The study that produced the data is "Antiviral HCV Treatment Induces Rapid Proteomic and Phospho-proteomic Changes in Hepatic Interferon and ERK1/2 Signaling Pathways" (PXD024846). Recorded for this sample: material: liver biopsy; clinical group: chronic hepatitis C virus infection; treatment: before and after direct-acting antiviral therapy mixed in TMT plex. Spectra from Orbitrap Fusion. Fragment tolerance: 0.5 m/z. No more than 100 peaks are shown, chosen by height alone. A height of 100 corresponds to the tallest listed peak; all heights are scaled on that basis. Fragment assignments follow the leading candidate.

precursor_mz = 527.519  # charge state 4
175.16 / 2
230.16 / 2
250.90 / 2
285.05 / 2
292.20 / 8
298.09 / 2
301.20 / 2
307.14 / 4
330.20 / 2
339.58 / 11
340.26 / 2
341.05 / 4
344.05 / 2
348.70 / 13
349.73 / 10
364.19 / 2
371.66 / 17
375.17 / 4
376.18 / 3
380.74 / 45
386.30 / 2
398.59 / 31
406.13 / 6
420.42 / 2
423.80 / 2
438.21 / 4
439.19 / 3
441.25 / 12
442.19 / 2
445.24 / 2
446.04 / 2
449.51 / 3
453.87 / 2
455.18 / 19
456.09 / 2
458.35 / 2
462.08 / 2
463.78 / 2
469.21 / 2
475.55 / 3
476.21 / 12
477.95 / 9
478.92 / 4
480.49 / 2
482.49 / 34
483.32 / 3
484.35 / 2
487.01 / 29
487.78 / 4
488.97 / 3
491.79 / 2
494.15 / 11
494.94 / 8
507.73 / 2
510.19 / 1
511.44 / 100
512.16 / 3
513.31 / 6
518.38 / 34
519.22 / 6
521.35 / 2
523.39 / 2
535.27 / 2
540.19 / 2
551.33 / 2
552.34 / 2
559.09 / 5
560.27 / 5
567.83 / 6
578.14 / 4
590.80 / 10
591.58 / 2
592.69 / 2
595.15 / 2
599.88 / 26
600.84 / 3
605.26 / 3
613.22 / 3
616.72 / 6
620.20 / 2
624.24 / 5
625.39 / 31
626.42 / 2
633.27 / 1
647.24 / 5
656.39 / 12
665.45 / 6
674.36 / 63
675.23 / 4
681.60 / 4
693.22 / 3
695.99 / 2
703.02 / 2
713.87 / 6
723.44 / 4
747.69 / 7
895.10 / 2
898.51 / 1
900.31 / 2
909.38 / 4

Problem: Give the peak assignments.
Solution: y3 +VTR at 375.17, y4 +T at 476.21, y5 +H at 613.22, y6++ +M[+15.9949] at 380.74, y10++ at 599.88, y11++ +L at 656.39, b1 +[+229.1629]-R at 386.30, b4++ +NT[+79.9663]D at 398.59, b5 +L at 909.38, b9++ at 674.36, y10-H2O++ at 590.80, b3-H3PO4++ at 292.20, b7-H3PO4++ at 511.44, b8-H3PO4++ at 567.83, b9-H3PO4++ at 625.39, b5++ or b6-H3PO4++ at 455.18

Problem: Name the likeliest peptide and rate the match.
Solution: [+229.1629]-RNT[+79.9663]DLPLLDM[+15.9949]HTVTR, 0.99

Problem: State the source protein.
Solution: GRIP and coiled-coil domain-containing protein 2 (GCC2, Q8IWJ2), residues 1498 to 1512.

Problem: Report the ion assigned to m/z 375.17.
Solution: The peak at m/z 375.17 comes from y3, that is, the last 3 residues (VTR), charge 1+.